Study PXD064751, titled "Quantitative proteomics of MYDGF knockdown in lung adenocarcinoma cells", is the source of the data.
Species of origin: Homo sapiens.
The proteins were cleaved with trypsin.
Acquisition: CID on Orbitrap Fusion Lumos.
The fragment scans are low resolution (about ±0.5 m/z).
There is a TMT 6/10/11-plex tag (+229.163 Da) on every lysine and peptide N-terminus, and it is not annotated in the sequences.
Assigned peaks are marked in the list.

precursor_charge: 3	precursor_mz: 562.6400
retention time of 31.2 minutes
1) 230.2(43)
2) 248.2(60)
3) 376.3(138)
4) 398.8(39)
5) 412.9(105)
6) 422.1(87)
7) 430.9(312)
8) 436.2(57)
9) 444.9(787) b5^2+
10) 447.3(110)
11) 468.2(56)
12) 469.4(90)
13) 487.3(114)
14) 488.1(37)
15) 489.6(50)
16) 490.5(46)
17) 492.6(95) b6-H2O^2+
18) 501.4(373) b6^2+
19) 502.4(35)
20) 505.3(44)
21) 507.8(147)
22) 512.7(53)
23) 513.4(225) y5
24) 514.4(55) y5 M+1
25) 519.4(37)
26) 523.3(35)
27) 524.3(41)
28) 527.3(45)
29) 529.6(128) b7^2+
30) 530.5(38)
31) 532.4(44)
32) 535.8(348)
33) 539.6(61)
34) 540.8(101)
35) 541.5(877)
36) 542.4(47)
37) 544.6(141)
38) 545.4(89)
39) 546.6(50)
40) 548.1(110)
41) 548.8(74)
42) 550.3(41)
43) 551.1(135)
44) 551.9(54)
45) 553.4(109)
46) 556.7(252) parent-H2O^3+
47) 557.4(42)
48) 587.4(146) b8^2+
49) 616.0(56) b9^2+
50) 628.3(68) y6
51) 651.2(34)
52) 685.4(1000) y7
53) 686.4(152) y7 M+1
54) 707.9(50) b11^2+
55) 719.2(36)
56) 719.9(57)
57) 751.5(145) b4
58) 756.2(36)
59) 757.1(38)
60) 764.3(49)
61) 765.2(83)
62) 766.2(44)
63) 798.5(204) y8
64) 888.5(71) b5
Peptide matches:
1) M(+15.99)LFNHIGDGALPR, 99%
Chemical formula: C72[13C]4H121N20[15N]O20S; Calculated mass: 1684.8922 Da; Intensity explained: 46%; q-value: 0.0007; Organism: Homo sapiens